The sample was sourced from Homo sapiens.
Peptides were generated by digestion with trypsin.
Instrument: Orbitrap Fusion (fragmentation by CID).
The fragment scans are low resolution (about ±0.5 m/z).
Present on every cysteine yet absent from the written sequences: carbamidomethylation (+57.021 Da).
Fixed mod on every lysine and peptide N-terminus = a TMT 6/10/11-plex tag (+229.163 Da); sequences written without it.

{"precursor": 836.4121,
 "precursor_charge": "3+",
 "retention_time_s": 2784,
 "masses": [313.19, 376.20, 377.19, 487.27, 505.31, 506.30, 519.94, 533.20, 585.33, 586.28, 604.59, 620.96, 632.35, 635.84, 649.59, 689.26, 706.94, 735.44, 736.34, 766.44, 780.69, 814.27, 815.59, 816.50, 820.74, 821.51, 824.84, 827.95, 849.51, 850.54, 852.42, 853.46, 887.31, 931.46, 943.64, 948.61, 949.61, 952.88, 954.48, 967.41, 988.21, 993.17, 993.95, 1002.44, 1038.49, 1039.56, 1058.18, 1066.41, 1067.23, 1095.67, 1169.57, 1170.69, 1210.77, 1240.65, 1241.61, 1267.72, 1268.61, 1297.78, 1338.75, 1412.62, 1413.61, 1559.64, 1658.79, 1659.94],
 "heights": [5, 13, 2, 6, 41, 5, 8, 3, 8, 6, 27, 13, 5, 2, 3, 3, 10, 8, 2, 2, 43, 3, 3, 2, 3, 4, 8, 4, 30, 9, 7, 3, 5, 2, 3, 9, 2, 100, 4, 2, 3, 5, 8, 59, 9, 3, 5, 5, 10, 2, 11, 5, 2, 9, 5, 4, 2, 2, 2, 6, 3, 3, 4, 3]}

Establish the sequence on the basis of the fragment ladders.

Precursor neutral mass is 2506.214 Da (m/z 836.4121, charge state 3+).

y series, read from the C-terminus, starting from water plus a proton (19.018):
y1 376.20: +357.18 = K(+229.16)
y2 505.31: +129.11 = E
y3 604.59: +99.28 = V
y5 849.51: +244.92 = possibly M + N (order not shown)
y6 948.61: +99.10 = V
y7 1095.67: +147.06 = F
y8 1210.77: +115.10 = D
y9 1267.72: +56.95 = G
y10 1338.75: +71.03 = A
Interval from the last y ion to the full peptide (MH+): 1168.47 = an open gap

Starting from a proton (1.007), the b series reads from the N-terminus:
b? 533.20: +532.19 = possibly F + R, or M(+15.99) + R, after taking off the terminal +229.16 (order not shown)
b? 632.35: +99.15 = V
b? 689.26: +56.91 = G
b? 852.42: +163.16 = Y
b? 967.41: +114.99 = D
b? 1038.49: +71.08 = A
b? 1169.57: +131.08 = M
b? 1240.65: +71.08 = A
b? 1412.62: +171.97 = possibly A + T, or D + G (order not shown)
b? 1559.64: +147.02 = F
b? 1658.79: +99.15 = V

Combined: [532.19]VGYDAMAGDFV[244.92]VEK. These steps give only the mass of each gap.

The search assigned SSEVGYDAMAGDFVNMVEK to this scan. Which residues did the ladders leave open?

(tmt)-SSE accounts for the 532.19 gap (calc. 532.270).
NM accounts for the 244.92 gap (calc. 245.083).
Total: 2506.213 Da calculated, 2506.214 Da from the precursor.

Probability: 0.99
Peak assignments: b16²⁺ (952.88); b17²⁺ (1002.44); b13²⁺ (780.69); y2 (505.31); y5 (849.51); y3 (604.59); y1 (376.20); b10²⁺ (620.96); b9 (1169.57); b12²⁺ (706.94); b8 (1038.49); b10 (1240.65); y5 M+1 (850.54); y6 (948.61); b9²⁺ (585.33); b6 (852.42); y2-H2O (487.27); b12 (1412.62); b10 M+1 (1241.61); y2 M+1 (506.30); b18²⁺ (1066.41); b4 (632.35); b9 M+1 (1170.69); y9 (1267.72); b14 (1658.79); b8 M+1 (1039.56); y16²⁺ (988.21); b12 M+1 (1413.61); b14 M+1 (1659.94); b3 (533.20); b13 (1559.64); b6 M+1 (853.46); b5 (689.26); y6 M+1 (949.61); y7 (1095.67); y9 M+1 (1268.61); b7 (967.41); y1 M+1 (377.19); y10 (1338.75); y8 (1210.77)